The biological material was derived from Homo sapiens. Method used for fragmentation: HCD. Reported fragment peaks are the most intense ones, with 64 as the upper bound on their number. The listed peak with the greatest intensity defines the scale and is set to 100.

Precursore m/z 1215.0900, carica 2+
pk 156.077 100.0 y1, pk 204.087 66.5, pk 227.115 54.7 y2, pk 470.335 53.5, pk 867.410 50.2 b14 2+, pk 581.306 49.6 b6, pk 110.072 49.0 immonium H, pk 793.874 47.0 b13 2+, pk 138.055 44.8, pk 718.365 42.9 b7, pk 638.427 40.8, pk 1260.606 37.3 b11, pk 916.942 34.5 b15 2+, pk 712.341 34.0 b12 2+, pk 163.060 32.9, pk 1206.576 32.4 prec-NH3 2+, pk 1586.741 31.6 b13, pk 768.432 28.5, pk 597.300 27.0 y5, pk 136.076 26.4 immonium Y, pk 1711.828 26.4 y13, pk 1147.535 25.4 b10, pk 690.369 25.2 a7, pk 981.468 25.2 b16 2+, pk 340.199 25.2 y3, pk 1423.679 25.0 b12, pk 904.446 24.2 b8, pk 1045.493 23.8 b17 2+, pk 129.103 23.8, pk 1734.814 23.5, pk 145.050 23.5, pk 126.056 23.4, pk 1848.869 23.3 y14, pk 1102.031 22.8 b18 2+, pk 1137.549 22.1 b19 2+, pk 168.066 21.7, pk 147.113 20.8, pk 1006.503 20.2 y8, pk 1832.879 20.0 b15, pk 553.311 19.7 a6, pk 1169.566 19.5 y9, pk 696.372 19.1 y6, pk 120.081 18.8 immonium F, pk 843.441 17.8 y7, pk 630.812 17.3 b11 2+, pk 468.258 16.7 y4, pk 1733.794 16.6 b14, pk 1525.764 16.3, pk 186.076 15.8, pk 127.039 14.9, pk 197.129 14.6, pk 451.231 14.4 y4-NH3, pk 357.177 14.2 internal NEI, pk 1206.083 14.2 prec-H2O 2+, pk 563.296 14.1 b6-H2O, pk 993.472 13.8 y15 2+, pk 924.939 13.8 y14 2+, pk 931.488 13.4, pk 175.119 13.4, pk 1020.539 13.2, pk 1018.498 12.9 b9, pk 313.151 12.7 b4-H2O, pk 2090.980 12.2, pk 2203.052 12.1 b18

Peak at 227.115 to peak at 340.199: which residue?
The two peaks differ by 113.084; this matches leucine or isoleucine (L/I), residue mass 113.084.

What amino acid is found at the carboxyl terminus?
Histidine [H].

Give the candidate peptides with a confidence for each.
SGSVLHHWNEIYYFVEQLAH
Est. probability: 99%